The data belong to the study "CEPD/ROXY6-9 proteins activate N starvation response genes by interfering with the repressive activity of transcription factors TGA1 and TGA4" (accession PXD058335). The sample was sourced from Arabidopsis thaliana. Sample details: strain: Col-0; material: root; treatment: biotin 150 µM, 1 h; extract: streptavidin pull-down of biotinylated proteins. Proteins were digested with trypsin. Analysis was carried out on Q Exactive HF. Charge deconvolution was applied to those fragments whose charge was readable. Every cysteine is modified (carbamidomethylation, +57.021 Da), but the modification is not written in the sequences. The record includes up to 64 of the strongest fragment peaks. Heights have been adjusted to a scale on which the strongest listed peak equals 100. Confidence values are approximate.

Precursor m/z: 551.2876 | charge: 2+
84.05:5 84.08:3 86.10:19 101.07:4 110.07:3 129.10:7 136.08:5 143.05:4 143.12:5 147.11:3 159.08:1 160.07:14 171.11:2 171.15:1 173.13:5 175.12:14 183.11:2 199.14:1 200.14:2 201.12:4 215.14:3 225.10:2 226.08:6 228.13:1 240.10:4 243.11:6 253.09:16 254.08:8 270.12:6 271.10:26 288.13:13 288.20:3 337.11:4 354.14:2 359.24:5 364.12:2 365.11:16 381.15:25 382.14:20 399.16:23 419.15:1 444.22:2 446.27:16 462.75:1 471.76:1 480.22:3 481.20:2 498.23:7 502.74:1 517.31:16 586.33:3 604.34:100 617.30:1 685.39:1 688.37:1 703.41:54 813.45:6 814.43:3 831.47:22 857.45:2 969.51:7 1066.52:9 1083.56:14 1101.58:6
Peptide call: [Formyl]-NQQVSASALR
P(correct): 50%
Observed mass: 1100.561 Da
Marked peaks: imm Q-NH3 84.05, imm L/I 86.10, imm Q 101.07, b1 143.05, int. SA 159.08, y1 175.12, int. QV-CO 200.14, int. QV 228.13, a2 243.11, b2-H2O 253.09, b2-NH3 254.08, b2 271.10, y2 288.20, y3 359.24, b3-H2O 381.15, b3-NH3 382.14, b3 399.16, y4 446.27, y9-NH3^2+ 471.76, b4-H2O 480.22, b4-NH3 481.20, b4 498.23, y5 517.31, y6-H2O 586.33, y6 604.34, y7 703.41, y8-H2O 813.45, y8 831.47